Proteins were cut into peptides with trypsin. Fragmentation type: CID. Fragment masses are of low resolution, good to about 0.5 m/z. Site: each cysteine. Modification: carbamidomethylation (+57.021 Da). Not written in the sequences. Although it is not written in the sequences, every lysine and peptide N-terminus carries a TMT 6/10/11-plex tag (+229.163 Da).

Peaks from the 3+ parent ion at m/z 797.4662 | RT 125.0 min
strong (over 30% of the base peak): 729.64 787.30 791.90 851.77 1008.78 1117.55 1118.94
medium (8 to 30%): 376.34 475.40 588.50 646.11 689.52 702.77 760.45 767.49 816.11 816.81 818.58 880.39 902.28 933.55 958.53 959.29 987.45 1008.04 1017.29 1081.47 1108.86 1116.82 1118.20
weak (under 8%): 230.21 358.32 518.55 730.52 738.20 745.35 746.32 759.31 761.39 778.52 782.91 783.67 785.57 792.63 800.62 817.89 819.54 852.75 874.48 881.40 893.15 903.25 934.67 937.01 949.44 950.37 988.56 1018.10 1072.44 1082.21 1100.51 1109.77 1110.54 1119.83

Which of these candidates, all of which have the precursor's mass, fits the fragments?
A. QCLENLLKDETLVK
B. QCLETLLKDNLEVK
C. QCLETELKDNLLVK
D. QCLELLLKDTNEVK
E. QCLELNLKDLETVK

Answer: A

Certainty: 0.99
Fragment matches:
376.34  y1
475.40  y2
588.50  y3
689.52  y4
818.58  y5
933.55  y6
646.11  y7^2+
702.77  y8^2+
759.31  y9^2+
816.11  y10^2+
880.39  y11^2+
1017.29  y13^2+
760.45  b4
874.48  b5
987.45  b6
1100.51  b7
729.64  b8^2+
787.30  b9^2+
851.77  b10^2+
902.28  b11^2+
958.53  b12^2+
800.62  y5-H2O
1008.04  b13^2+ or y13-H2O^2+
791.90  parent-H2O^3+
761.39  b4 M+1
819.54  y5 M+1
934.67  y6 M+1
988.56  b6 M+1